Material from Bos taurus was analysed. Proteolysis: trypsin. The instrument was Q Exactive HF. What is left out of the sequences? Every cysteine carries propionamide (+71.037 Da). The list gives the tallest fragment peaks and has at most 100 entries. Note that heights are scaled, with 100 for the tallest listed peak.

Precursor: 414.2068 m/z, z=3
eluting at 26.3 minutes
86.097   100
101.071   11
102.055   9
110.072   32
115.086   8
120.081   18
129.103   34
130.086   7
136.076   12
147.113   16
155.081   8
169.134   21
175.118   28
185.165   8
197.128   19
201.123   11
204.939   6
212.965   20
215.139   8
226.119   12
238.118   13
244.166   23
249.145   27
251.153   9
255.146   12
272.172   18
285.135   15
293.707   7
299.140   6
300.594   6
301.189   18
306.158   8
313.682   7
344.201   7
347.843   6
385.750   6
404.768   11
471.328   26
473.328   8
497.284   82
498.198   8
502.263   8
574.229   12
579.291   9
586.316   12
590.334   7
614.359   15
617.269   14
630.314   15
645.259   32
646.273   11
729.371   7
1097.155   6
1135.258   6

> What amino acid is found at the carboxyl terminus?
Arginine, written R.

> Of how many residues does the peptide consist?
11 residues in total.

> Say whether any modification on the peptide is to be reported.
No modifications to list.

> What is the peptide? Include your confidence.
HFSSDAVPQPR, probability 99%

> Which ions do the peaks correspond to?
101.07 (imm. Q); 110.07 (imm. H); 120.08 (imm. F); 175.12 (y1); 249.15 (y4²⁺); 255.15 (y2-NH3); 272.17 (y2); 285.14 (b2); 497.28 (y4); 574.23 (b5); 617.27 (a6); 645.26 (b6)

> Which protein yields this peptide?
Ubiquitin protein ligase E3 component n-recognin 4 (UBR4, A0AAA9TU63), residues 988 to 998.

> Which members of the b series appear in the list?
b2, b5 and b6.

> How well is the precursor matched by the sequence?
The calculated m/z equals 414.2072; accordingly, the error equals -0.9 ppm.

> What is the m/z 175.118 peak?
The identity of the m/z 175.118 peak is y1: the last residue (R), charge 1+.